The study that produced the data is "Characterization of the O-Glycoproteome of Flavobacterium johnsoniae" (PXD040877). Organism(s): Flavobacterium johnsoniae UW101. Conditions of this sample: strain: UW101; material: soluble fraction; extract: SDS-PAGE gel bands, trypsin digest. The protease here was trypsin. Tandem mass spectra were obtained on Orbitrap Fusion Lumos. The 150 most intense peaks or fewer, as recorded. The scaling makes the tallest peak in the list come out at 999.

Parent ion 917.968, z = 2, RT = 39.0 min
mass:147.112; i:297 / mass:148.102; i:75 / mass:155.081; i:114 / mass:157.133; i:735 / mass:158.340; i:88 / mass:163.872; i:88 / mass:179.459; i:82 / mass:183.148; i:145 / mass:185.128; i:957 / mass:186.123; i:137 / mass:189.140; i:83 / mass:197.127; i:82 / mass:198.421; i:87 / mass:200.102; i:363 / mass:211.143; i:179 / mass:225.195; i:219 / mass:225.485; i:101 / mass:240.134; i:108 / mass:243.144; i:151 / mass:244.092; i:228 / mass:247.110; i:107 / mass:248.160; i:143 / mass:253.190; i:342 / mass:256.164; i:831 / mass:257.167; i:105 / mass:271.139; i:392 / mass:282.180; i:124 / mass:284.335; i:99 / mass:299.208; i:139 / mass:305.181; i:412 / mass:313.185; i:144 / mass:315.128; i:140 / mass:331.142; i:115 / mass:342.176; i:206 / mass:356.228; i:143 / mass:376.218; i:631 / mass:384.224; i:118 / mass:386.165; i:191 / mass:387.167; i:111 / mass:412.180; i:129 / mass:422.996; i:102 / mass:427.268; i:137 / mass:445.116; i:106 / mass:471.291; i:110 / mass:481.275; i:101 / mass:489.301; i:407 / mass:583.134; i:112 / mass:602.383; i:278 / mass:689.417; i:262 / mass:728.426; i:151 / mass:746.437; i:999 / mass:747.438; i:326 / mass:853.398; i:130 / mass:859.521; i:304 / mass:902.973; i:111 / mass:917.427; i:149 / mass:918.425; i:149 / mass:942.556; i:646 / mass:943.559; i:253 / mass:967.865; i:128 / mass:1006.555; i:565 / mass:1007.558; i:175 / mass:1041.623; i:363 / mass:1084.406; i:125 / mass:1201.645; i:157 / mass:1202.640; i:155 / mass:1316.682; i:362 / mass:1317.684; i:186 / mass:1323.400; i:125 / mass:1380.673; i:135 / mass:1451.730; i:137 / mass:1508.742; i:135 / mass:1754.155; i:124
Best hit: AIAAGADC(cam)VM(ox)LGSLLAGTK
Estimated confidence: 99%
Mods: carbamidomethylation on C8 and oxidation on M10
Elemental formula: C77H135N21O26S2
Monoisotopic mass: 1833.9329 Da
Explained intensity: 69%
Backbone bonds with an ion: 15 of 18
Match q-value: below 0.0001
Explained peaks:
147.112: y1
248.160: y2
305.181: y3
376.218: y4
489.301: y5
602.383: y6
689.417: y7
746.437: y8
859.521: y9
1006.555: y10
1380.673: y13
1451.730: y14
1508.742: y15
185.128: b2
256.164: b3
384.224: b5
471.291: y5-H2O
728.426: y8-H2O
942.556: y10-CH4SO
1041.623: y11-CH4SO
1316.682: y13-CH4SO
157.133: a2
356.228: a5
200.102: int. AAG
244.092: int. GAD
247.110: int. VM(ox)
271.139: int. AAGA
313.185: int. IAAG
315.128: int. AGAD
257.167: b3 M+1
747.438: y8 M+1
943.559: y10-CH4SO M+1
1007.558: y10 M+1
1317.684: y13-CH4SO M+1